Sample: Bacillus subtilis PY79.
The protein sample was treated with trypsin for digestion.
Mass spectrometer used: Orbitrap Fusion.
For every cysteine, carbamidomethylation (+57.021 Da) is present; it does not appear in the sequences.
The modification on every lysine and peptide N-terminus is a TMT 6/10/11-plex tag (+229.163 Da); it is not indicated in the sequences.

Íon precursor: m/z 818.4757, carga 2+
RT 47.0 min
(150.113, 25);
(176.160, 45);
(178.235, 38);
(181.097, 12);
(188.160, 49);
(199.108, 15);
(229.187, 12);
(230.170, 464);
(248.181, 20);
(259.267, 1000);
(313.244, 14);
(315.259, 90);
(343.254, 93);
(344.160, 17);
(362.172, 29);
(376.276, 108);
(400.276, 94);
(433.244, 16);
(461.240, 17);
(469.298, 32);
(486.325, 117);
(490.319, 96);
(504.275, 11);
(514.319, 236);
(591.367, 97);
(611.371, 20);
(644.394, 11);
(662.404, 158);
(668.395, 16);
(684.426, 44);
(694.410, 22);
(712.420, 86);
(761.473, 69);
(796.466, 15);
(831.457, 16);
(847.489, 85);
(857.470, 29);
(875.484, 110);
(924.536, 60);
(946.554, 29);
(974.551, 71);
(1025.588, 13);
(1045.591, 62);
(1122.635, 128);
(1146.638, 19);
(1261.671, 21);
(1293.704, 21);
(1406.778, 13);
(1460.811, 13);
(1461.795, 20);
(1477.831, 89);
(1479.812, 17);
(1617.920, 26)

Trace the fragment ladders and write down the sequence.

Precursor m/z 818.4757 at 2+ works out to 1634.937 Da neutral mass.

y ions read from the C-terminal end; the starting point is water plus a proton (19.018):
y1 376.276: +357.258 = K(+229.16)
y2 490.319: +114.043 = N
y3 591.367: +101.048 = T
y4 662.404: +71.037 = A
y5 761.473: +99.069 = V
y6 924.536: +163.063 = Y
y7 1025.588: +101.052 = T
y8 1122.635: +97.047 = P
y10 1293.704: +171.069 = a gap consistent with G + N
Remaining mass between the last y ion and MH+: 342.24 = L/I with the terminal +229.16

The b ions, taken from the N-terminus, build up from a proton (1.007):
b1 343.254: +342.247 = L/I with the terminal +229.16
b2 400.276: +57.022 = G
b3 514.319: +114.043 = N
b4 611.371: +97.052 = P
b5 712.420: +101.049 = T
b6 875.484: +163.064 = Y
b7 974.551: +99.067 = V
b8 1045.591: +71.040 = A
b9 1146.638: +101.047 = T
The whole peptide (MH+ - H2O) lies 471.30 above the last b ion, matching a gap consistent with K(+229.16) + N

matched_peptide = LGNPTYVATNK; calculated_mass = 1634.940 Da. The masses do not tell L from I, so that choice is not read from the ladders.

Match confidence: 99%
Peak labels:
ion	m/z
intact tag	230.170
b3	514.319
y4	662.404
y8	1122.635
a3	486.325
b6	875.484
y1	376.276
y3	591.367
y2	490.319
b2	400.276
b1	343.254
a1	315.259
b5	712.420
a6	847.489
b7	974.551
y5	761.473
b8	1045.591
y6	924.536
a5	684.426
a7	946.554
b6-H2O	857.470
internal PTY	362.172
b5-H2O	694.410
y10	1293.704
b4	611.371
b9	1146.638
internal PTYV	461.240
internal PTY-H2O	344.160
internal PT	199.108
y7	1025.588
internal PT-H2O	181.097
y4-H2O	644.394